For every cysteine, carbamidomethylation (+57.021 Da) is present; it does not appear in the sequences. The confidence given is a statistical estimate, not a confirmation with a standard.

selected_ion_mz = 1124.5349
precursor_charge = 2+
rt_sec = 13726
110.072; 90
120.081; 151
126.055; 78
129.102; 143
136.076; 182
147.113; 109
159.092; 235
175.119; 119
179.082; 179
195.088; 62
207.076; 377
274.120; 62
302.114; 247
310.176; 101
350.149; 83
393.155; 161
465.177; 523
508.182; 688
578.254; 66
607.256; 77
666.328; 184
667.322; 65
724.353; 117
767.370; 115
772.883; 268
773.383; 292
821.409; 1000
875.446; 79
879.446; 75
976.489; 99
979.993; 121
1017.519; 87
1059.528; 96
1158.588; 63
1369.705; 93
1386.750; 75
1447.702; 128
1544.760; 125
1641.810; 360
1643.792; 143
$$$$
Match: [Carbamyl]-YWDVPPPGFEHITPMQYK [99%]
Formula: C107H146N24O28S | Calculated monoisotopic mass: 2247.0459 Da | Explained intensity: 76% | Backbone bonds with an ion: 11 of 17 | Protein: Splicing factor U2AF 65 kDa subunit (U2AF2, P26368) | Species: Homo sapiens | Stretches of unproven order: P7-E10, H11-I12, P14-Q16
Peak identities: 147.113 -> y1, 310.176 -> y2, 666.328 -> y5, 767.370 -> y6, 1017.519 -> y8, 1447.702 -> y12, 724.353 -> y12 2+, 1544.760 -> y13, 772.883 -> y13 2+, 1641.810 -> y14, 821.409 -> y14 2+, 207.076 -> b1, 393.155 -> b2, 508.182 -> b3, 607.256 -> b4, 129.102 -> y1-H2O, 667.322 -> y11-NH3 2+, 179.082 -> a1, 274.120 -> internal WD-CO, 302.114 -> internal WD, 110.072 -> Imm-H, 120.081 -> Imm-F, 136.076 -> Imm-Y, 159.092 -> Imm-W, 773.383 -> y13 2+ iso1

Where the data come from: The sample was sourced from Homo sapiens. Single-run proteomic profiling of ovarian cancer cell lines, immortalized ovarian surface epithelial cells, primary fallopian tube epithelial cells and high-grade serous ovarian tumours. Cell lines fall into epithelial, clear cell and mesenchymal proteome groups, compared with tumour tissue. Conditions of this sample: material: cell line; strain: KURAMOCHI. Peptides were produced with trypsin as the protease. Fragmentation was done with HCD.